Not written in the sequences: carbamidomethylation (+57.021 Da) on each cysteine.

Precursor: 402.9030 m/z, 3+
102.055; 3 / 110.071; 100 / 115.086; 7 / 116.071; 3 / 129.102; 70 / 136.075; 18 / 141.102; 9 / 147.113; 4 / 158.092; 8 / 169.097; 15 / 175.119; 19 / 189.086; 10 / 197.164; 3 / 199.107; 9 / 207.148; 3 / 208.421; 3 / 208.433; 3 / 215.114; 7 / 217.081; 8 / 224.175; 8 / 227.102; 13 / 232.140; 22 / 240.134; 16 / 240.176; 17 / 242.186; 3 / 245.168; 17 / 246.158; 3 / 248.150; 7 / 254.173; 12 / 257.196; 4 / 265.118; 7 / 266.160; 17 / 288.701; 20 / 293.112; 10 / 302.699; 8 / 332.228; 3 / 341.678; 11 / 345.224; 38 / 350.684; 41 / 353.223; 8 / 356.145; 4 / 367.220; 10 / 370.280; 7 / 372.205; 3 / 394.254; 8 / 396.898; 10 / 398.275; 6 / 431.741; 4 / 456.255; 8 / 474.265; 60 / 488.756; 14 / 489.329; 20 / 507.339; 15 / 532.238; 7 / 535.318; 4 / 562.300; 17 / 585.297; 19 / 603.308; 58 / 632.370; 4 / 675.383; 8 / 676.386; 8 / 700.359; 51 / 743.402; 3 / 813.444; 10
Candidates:
1) HKKLPEELGR [99%]
Formula: C53H91N17O15
Theoretical neutral mass: 1205.6881 Da
Precursor mass error: -0.7 ppm
Share of listed intensity explained: 66%
Backbone bonds with an ion: 9 of 9
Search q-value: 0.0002
Protein match: Spectrin beta chain, non-erythrocytic 1 (SPTBN1, Q01082)
Species: Homo sapiens
Neutral mass: 1205.687 Da
Fragment assignments:
102.055; 3 <imm. E> / 110.071; 100 <imm. H> / 115.086; 7 <n/a> / 116.071; 3 <n/a> / 129.102; 70 <n/a> / 136.075; 18 <n/a> / 141.102; 9 <n/a> / 147.113; 4 <n/a> / 158.092; 8 <y1-NH3> / 169.097; 15 <n/a> / 175.119; 19 <y1> / 189.086; 10 <n/a> / 197.164; 3 <n/a> / 199.107; 9 <int PE-CO> / 207.148; 3 <n/a> / 208.421; 3 <n/a> / 208.433; 3 <n/a> / 215.114; 7 <y2-NH3> / 217.081; 8 <n/a> / 224.175; 8 <n/a> / 227.102; 13 <int PE> / 232.140; 22 <y2> / 240.134; 16 <n/a> / 240.176; 17 <n/a> / 242.186; 3 <int KL> / 245.168; 17 <b4-H2O^2+> / 246.158; 3 <n/a> / 248.150; 7 <b2-H2O> / 254.173; 12 <b4^2+> / 257.196; 4 <int KK> / 265.118; 7 <n/a> / 266.160; 17 <b2> / 288.701; 20 <n/a> / 293.112; 10 <n/a> / 302.699; 8 <b5^2+> / 332.228; 3 <n/a> / 341.678; 11 <y6-H2O^2+> / 345.224; 38 <y3> / 350.684; 41 <y6^2+> / 353.223; 8 <n/a> / 356.145; 4 <int PEE> / 367.220; 10 <b6^2+> / 370.280; 7 <int KKL> / 372.205; 3 <n/a> / 394.254; 8 <b3> / 396.898; 10 <parent-H2O^3+> / 398.275; 6 <n/a> / 431.741; 4 <b7^2+> / 456.255; 8 <y4-H2O> / 474.265; 60 <y4> / 488.756; 14 <n/a> / 489.329; 20 <b4-H2O> / 507.339; 15 <b4> / 532.238; 7 <n/a> / 535.318; 4 <y9^2+> / 562.300; 17 <n/a> / 585.297; 19 <y5-H2O> / 603.308; 58 <y5> / 632.370; 4 <n/a> / 675.383; 8 <n/a> / 676.386; 8 <n/a> / 700.359; 51 <y6> / 743.402; 3 <n/a> / 813.444; 10 <y7>

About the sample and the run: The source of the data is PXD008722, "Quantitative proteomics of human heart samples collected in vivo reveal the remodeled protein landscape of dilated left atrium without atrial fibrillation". The sample originates from Homo sapiens. Experimental condition: material: right atrium biopsy; clinical group: mitral valve regurgitation; fraction: 11. Protein cleavage by trypsin. Which instrument and fragmentation? Q Exactive and HCD.